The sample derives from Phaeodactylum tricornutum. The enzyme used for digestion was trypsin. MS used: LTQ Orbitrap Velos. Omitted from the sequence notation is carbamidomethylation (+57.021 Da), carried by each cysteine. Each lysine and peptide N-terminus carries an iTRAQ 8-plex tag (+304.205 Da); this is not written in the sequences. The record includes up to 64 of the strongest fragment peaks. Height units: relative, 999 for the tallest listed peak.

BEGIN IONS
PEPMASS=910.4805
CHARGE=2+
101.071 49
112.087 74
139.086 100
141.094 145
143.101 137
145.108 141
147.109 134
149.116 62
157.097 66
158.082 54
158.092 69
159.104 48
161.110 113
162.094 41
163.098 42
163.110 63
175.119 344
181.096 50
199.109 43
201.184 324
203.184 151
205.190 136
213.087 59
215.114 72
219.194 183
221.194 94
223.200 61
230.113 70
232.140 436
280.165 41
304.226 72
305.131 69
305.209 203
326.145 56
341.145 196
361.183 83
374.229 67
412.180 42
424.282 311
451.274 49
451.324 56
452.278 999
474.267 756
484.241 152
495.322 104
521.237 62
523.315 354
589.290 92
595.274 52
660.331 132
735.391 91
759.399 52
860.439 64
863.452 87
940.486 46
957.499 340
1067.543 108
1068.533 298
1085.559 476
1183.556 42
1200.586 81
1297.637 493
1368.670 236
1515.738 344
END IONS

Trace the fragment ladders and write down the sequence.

The 2+ precursor ion, m/z 910.4805, has neutral mass 1818.946 Da.

y ladder (C-terminus first), start = water + proton (19.018):
y1 175.119: +156.101 = R
y2 232.140: +57.021 = G
y3 361.183: +129.043 = E
y4 474.267: +113.084 = L/I
y5 589.290: +115.023 = D
y6 660.331: +71.041 = A
y7 759.399: +99.068 = V
y8 860.439: +101.040 = T
y9 957.499: +97.060 = P
y10 1085.559: +128.060 = Q
y11 1200.586: +115.027 = D
y12 1297.637: +97.051 = P
y13 1368.670: +71.033 = A
From the end of the y ladder to the whole peptide (MH+): 451.28 = F with the terminal +304.21

b series, read from the N-terminus, starting from a proton (1.007):
b1 452.278: +451.271 = F with the terminal +304.21
b2 523.315: +71.037 = A
b4 735.391: +212.076 = a gap that could be D + P
b5 863.452: +128.061 = Q

The matching sequence is FAPDQPTVADIEGR, which has a calculated mass of 1818.942 Da. The ladders do not distinguish L from I.

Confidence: 99%
Ion assignments: Imm-Q = 101.071, Imm-R-NH3 = 112.087, y1-NH3+ = 158.092, y1+ = 175.119, internal PT-H2O = 181.096, internal PT = 199.109, internal PD = 213.087, y2-NH3+ = 215.114, y2+ = 232.140, internal PDQ = 341.145, y3+ = 361.183, internal APDQ = 412.180, a1+ = 424.282, b1+ = 452.278, y4+ = 474.267, internal PTVAD = 484.241, a2+ = 495.322, b2+ = 523.315, y5+ = 589.290, y6+ = 660.331, b4+ = 735.391, y7+ = 759.399, y8+ = 860.439, b5+ = 863.452, y9+ = 957.499, y10-H2O+ = 1067.543, y10-NH3+ = 1068.533, y10+ = 1085.559, y11-NH3+ = 1183.556, y11+ = 1200.586, y12+ = 1297.637, y13+ = 1368.670